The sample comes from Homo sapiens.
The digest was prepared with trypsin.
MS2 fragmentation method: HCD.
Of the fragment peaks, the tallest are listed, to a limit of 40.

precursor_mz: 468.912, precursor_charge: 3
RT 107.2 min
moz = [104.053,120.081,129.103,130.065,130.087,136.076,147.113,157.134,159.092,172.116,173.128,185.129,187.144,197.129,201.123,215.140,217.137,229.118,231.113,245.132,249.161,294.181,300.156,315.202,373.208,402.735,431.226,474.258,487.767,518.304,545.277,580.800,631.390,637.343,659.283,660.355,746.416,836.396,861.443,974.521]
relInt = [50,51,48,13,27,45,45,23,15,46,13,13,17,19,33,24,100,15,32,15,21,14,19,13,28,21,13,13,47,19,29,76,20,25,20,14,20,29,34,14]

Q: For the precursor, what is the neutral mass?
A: 1403.714 Da, i.e. (m/z − 1.00728) × 3.

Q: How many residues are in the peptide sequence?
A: Peptide length = 12 residues.

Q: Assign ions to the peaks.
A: y1 +K = 147.113, y4 +NRT = 518.304, y5 +L = 631.390, y6 +D = 746.416, y7 +D = 861.443, y7++ = 431.226, y8 +L = 974.521, y8++ = 487.767, y9++ +D = 545.277, y10++ +A = 580.800, y11++ +L = 637.343, b2 +ML = 245.132, y1-H2O = 129.103, y1-NH3 = 130.087, a2 = 217.137, internal LA-CO = 157.134, internal LA = 185.129, internal DL-CO = 201.123, internal DL = 229.118, internal LAD = 300.156, immonium M = 104.053

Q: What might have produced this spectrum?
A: MLADLDDLNRTK - 0.99

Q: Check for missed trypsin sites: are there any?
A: Total missed: 1 (after R10).

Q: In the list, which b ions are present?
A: b2.

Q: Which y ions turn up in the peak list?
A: y1, y4, y5, y6, y7, y8, y9, y10 and y11.